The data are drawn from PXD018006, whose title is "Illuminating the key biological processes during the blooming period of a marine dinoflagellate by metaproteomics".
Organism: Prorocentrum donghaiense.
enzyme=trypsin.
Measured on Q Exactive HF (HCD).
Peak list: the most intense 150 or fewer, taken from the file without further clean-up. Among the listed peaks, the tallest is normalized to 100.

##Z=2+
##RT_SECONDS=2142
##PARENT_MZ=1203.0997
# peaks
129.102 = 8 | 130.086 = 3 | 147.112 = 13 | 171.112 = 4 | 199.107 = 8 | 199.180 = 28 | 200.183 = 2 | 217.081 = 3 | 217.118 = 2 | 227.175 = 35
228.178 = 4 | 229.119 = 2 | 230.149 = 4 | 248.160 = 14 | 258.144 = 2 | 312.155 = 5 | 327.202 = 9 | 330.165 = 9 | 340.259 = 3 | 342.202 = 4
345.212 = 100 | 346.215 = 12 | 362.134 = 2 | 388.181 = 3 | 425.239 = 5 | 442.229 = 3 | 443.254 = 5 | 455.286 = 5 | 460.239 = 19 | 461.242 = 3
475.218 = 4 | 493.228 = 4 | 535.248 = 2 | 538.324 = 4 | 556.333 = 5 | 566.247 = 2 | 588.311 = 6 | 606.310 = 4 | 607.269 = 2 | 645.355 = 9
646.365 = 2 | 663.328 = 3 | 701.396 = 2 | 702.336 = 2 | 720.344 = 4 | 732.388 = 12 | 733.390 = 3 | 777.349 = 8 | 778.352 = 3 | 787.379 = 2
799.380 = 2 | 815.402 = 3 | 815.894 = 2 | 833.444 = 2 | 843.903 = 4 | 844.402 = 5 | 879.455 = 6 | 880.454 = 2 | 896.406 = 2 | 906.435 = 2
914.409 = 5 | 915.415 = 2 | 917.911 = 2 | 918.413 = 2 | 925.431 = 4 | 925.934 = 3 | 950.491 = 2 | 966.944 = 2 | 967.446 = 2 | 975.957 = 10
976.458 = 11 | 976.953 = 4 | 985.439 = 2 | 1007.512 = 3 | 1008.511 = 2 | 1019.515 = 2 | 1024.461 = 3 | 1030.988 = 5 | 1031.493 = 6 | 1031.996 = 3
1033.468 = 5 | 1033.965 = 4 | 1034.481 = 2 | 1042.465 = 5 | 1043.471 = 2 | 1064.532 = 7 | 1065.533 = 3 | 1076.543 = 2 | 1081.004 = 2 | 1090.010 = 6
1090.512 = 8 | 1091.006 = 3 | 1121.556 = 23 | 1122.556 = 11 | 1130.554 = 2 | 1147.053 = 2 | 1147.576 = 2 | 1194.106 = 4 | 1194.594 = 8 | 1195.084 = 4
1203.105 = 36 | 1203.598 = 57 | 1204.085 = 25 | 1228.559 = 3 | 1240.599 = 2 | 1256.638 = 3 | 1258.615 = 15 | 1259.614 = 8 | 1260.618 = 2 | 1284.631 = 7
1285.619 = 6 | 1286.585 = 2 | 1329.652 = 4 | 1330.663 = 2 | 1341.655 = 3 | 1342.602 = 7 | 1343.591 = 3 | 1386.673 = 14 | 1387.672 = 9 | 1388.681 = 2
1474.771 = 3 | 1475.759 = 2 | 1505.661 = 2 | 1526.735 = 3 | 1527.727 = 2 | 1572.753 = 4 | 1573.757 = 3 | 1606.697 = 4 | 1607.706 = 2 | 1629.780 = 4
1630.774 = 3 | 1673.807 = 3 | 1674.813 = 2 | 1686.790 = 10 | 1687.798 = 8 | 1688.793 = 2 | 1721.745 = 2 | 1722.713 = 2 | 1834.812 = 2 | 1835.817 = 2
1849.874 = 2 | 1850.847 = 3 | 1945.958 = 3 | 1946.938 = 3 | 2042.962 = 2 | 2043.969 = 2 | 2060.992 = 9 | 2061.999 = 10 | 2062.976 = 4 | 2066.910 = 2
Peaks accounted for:
y1 147.112
y2 248.160
y3 345.212
y4 460.239
y6 645.355
y7 732.388
y8 879.455
y9 950.491
y10 1007.512
y11 1064.532
y12 1121.556
y13 1258.615
y14 1329.652
y15 1386.673
y16 1572.753
y17 1629.780
y18 1686.790
y18++ 843.903
y19++ 925.431
y20++ 975.957
y21++ 1033.468
y22++ 1090.010
b2 227.175
b3 340.259
b4 455.286
b5 556.333
b8 833.444
b9 1019.515
b10 1076.543
b11 1147.576
b12 1284.631
b13 1341.655
b16 1526.735
b17 1673.807
b20 1945.958
b21 2060.992
b21++ 1030.988
y1-H2O 129.102
y1-NH3 130.086
y2-H2O 230.149
y3-H2O 327.202
y4-H2O 442.229
y13-H2O 1240.599
y20-H2O++ 966.944
y20-NH3++ 967.446
y21-H2O++ 1024.461
y22-H2O++ 1081.004
b5-H2O 538.324
b21-H2O 2042.962
a2 199.180
a12 1256.638
internal-PT-CO 171.112
internal-PT 199.107
internal-DT 217.081
internal-ID 229.119
internal-IDT-H2O 312.155
internal-IDT 330.165
internal-IID 342.202
internal-SGKD 388.181
internal-IDTY 493.228
a2 isotope 200.183
b2 isotope 228.178
y3 isotope 346.215
y4 isotope 461.242
y7 isotope 733.390
y18++ isotope 844.402
y8 isotope 880.454
y19++ isotope 925.934
y20++ isotope 976.458
y20++ 2nd isotope 976.953
y10 isotope 1008.511
b21++ isotope 1031.493
b21++ 2nd isotope 1031.996
y21++ isotope 1033.965
y11 isotope 1065.533
y22++ isotope 1090.512
y22++ 2nd isotope 1091.006
y12 isotope 1122.556
y13 isotope 1259.614
y13 2nd isotope 1260.618
y14 isotope 1330.663
y15 isotope 1387.672
y15 2nd isotope 1388.681
b16 isotope 1527.727
y16 isotope 1573.757
y17 isotope 1630.774
b17 isotope 1674.813
y18 isotope 1687.798
y18 2nd isotope 1688.793
b21-H2O isotope 2043.969
b21 isotope 2061.999
Call: IIIDTYGGWGAHGGGAFSGKDPTK
Reliability: near certain, 99%
Theoretical neutral mass: 2404.1812 Da
Mass error: +1.5 ppm
Cleavages seen: 21 of 23
Measured neutral mass: 2404.185 Da